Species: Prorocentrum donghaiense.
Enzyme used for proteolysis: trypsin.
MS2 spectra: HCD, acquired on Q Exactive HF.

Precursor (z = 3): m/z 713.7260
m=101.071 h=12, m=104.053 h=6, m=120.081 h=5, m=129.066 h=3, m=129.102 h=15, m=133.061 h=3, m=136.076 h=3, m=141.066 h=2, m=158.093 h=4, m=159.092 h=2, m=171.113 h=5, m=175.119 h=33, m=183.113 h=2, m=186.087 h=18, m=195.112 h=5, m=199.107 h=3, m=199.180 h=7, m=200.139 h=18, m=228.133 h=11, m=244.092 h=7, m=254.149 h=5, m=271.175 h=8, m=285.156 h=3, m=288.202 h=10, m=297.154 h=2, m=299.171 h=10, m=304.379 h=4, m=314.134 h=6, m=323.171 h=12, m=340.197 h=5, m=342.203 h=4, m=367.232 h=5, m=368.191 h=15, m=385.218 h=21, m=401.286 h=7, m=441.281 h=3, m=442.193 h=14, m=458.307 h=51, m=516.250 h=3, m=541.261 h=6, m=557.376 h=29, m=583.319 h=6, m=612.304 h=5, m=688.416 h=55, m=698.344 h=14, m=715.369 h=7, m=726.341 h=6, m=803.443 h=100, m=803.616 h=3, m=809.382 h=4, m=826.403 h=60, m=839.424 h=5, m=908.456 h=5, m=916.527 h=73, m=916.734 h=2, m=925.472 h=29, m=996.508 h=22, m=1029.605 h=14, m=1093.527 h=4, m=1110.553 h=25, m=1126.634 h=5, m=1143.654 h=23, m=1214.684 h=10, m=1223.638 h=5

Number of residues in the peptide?
Peptide length = 20 residues.

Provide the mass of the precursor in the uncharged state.
2138.156 Da, which is the difference m/z − 1.00728 multiplied by 3.

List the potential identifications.
KGAQPTDQVANLLDMVGLIR (near certain)

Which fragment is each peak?
101.071	immonium Q
104.053	immonium M
129.066	int(GA)
158.093	y1-NH3
171.113	int(VA)
175.119	y1
186.087	int(AN)
199.107	int(PT)
200.139	int(QV-CO)
228.133	int(QV)
244.092	int(DQ)
271.175	y2-NH3
285.156	int(VAN)
288.202	y2
297.154	int(AQP)
299.171	int(QVA)
314.134	int(PTD)
342.203	int(LLD)
368.191	b4-NH3
385.218	b4
401.286	y3
441.281	y4-NH3
442.193	int(QPTD)
458.307	y4
541.261	int(PTDQV)
557.376	y5
583.319	b6
688.416	y6
698.344	b7
803.443	y7
809.382	b8-NH3
826.403	b8
916.527	y8
925.472	b9
996.508	b10
1029.605	y9
1093.527	b11-NH3
1110.553	b11
1126.634	y10-NH3
1143.654	y10
1214.684	y11
1223.638	b12

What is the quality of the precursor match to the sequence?
Calculation gives m/z 713.7245, hence an error of +2.1 ppm.

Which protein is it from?
Uncharacterized protein (PCOR1329_LOCUS2833, A0ABN9PKG0, Prorocentrum cordatum), residues 188 to 207.

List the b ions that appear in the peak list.
b4, b6, b7, b8, b9, b10, b11 and b12.